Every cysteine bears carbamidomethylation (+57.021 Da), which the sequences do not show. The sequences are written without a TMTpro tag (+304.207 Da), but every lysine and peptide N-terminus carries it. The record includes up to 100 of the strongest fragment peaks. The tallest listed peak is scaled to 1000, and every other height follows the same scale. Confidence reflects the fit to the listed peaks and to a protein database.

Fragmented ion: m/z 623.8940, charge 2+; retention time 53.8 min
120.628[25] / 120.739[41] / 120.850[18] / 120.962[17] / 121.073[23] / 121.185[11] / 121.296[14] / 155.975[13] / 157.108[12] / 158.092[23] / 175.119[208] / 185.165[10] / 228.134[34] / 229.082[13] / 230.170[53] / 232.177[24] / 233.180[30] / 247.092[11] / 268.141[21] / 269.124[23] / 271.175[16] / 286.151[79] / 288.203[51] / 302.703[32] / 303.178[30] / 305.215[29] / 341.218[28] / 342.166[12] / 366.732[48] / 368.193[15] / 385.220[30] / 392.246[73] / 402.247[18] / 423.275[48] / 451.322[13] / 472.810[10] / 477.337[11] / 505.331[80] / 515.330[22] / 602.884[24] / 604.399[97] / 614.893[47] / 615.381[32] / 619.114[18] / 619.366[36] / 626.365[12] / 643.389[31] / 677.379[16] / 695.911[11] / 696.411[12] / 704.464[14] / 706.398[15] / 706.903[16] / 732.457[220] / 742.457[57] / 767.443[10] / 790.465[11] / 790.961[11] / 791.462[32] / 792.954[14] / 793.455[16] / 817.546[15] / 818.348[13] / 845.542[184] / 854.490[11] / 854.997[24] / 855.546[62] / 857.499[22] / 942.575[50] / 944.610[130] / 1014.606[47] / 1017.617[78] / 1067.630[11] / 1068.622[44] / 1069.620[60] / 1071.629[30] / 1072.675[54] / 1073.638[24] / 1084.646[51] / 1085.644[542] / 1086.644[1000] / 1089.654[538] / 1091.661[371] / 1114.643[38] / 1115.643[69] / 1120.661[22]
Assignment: SIVQLVQR - confident, 99%
Modifications: only the fixed ones
Molecular formula: C49[13C]7H100N14[15N]2O15
Monoisotopic mass: 1245.7730 Da
Mass error: +0.4 ppm
Matched intensity: 29%
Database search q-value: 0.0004
Neutral mass: 1245.773 Da
Order not fixed by the main ion series: none
Peak annotations: y1-H2O = 157.108; y1-NH3 = 158.092; y1 = 175.119; y2-NH3 = 286.151; y2 = 303.178; tag ion = 305.215; IVQ internal = 341.218; y3-NH3 = 385.220; b1 = 392.246; y3 = 402.247; a2 = 477.337; b2 = 505.331; y4 = 515.330; b3 = 604.399; parent-H2O²⁺ = 614.893; parent-NH3²⁺ = 615.381; y5-NH3 = 626.365; y5 = 643.389; a4 = 704.464; b4 = 732.457; y6 = 742.457; a5 = 817.546; b5 = 845.542; y7 = 855.546; b6 = 944.610; b7 = 1072.675

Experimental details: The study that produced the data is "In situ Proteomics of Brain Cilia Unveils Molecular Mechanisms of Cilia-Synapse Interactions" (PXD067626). Sample origin: Mus musculus. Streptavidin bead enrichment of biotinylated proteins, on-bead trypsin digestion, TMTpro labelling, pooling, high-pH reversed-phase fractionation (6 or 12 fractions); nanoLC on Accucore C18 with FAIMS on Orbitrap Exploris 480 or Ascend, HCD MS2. Sample conditions: extract: streptavidin-enriched biotinylated proteins; fraction: fraction 10. The proteins underwent trypsin digestion. The spectra were recorded with HCD fragmentation.